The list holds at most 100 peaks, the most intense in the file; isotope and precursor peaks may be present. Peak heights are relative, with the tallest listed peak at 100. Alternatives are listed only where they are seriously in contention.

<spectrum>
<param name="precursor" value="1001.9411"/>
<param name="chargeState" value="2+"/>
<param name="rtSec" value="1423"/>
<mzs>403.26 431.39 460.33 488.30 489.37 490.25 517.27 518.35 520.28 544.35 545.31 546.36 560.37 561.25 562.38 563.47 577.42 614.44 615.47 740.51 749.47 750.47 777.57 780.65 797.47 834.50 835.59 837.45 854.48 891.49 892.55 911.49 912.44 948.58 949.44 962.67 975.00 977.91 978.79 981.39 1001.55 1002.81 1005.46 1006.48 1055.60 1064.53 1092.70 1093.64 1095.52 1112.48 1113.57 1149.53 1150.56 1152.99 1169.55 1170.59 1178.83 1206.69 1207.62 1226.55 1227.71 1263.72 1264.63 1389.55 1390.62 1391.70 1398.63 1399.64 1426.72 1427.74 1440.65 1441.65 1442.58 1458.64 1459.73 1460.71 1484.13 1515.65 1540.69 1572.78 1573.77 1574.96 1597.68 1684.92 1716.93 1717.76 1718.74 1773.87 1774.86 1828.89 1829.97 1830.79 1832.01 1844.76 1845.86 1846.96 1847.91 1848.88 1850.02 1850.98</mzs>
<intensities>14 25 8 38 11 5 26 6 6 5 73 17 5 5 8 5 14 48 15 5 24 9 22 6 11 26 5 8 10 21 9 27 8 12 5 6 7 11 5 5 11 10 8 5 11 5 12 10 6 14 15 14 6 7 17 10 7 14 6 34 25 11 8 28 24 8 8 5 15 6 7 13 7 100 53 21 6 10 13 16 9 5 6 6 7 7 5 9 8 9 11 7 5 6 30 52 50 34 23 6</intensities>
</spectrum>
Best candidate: [TMT6plex]-GGSGGS[Dehydrated]YGGGGSGGGYGGGSGSR - 0.90
Chemical formula: C77[13C]4H120N27[15N]O32 | Calculated mass: 2001.8728 Da | Precursor mass error: -2.6 ppm | Intensity explained: 71% | Cleavages seen: 19 of 22 | Source protein: Keratin, type I cytoskeletal 9 (KRT9, P35527) | Measured neutral mass: 2001.868 Da
Ion assignments: 520.28 = y6, 577.42 = y7, 740.51 = y8, 797.47 = y9, 854.48 = y10, 911.49 = y11, 1055.60 = y13, 1112.48 = y14, 1169.55 = y15, 1226.55 = y16, 1389.55 = y17, 1458.64 = y18, 1515.65 = y19, 1572.78 = y20, 431.39 = b3, 488.30 = b4, 545.31 = b5, 614.44 = b6, 777.57 = b7, 834.50 = b8, 891.49 = b9, 948.58 = b10, 1005.46 = b11, 1092.70 = b12, 1149.53 = b13, 1206.69 = b14, 1263.72 = b15, 1426.72 = b16, 1540.69 = b18, 1597.68 = b19, 1684.92 = b20, 1828.89 = b22, 560.37 = y7-NH3, 837.45 = y10-NH3, 981.39 = y12-NH3, 1095.52 = y14-NH3, 1440.65 = y18-H2O, 1441.65 = y18-NH3, 403.26 = a3, 460.33 = a4, 517.27 = a5, 749.47 = a7, 1064.53 = a12, 489.37 = b4 M+1, 546.36 = b5 M+1, 615.47 = b6 M+1, 835.59 = b8 M+1, 892.55 = b9 M+1, 912.44 = y11 M+1, 949.44 = b10 M+1, 1006.48 = b11 M+1, 1093.64 = b12 M+1, 1150.56 = b13 M+1, 1170.59 = y15 M+1, 1207.62 = b14 M+1, 1227.71 = y16 M+1, 1264.63 = b15 M+1, 1390.62 = y17 M+1, 1427.74 = b16 M+1, 1442.58 = y18-NH3 M+1, 1459.73 = y18 M+1, 1573.77 = y20 M+1, 1829.97 = b22 M+1

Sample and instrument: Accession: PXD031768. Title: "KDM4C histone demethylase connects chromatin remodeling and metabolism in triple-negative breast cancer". The biological source of the sample is Homo sapiens. Conditions of this sample: extract: KDM4C chromatin immunoprecipitation (RIME). Protease used: trypsin. Recorded with CID fragmentation (instrument: LTQ Orbitrap Velos). Low-resolution MS/MS; allow 0.5 m/z on fragment masses.